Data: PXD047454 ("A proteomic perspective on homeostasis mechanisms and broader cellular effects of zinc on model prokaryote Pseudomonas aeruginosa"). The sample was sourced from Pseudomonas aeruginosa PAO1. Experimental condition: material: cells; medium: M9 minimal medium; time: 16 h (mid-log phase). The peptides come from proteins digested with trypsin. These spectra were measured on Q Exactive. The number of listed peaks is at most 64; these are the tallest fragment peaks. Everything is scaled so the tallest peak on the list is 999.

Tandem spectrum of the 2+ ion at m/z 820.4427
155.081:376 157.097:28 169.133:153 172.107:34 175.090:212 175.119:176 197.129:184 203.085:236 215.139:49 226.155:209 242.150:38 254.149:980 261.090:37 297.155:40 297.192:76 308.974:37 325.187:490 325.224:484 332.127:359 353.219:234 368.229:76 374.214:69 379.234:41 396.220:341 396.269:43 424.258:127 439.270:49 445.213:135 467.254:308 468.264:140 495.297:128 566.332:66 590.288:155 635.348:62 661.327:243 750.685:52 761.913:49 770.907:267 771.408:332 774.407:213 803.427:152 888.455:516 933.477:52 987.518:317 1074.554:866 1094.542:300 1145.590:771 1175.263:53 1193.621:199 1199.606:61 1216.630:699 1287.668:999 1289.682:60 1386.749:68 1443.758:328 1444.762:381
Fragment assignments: y1 +R (175.119), y3 +QA (374.214), y5 +SE (590.288), y6 +A (661.327), y7 +L (774.407), y8 +N (888.455), y9 +V (987.518), y10 +S (1074.554), y11 +A (1145.590), y12 +A (1216.630), y13 +A (1287.668), y14 +V (1386.749), y15 +G (1443.758), y16²⁺ +P (770.907), b2 +VP (197.129), b3 +G (254.149), b4 +V (353.219), b5 +A (424.258), b6 +A (495.297), b7 +A (566.332), y12-NH3 (1199.606), y16-H2O²⁺ (761.913), b8-H2O (635.348), a2 (169.133), a3 (226.155), a4 (325.224), PG internal (155.081), GV internal (157.097), VAA internal (242.150), PGVA internal (325.187), y16²⁺ 13C (771.408), y15 13C (1444.762)
Proposed sequence: VPGVAAASVNLASEQAR (99%)
Chemical formula: C69H118N22O24
Calculated monoisotopic mass: 1638.8689 Da
Precursor mass error: +1.2 ppm
Matched intensity: 77%
Backbone bonds with an ion: 14 of 16
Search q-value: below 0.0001
Protein's organism: Pseudomonas aeruginosa
Observed mass: 1638.871 Da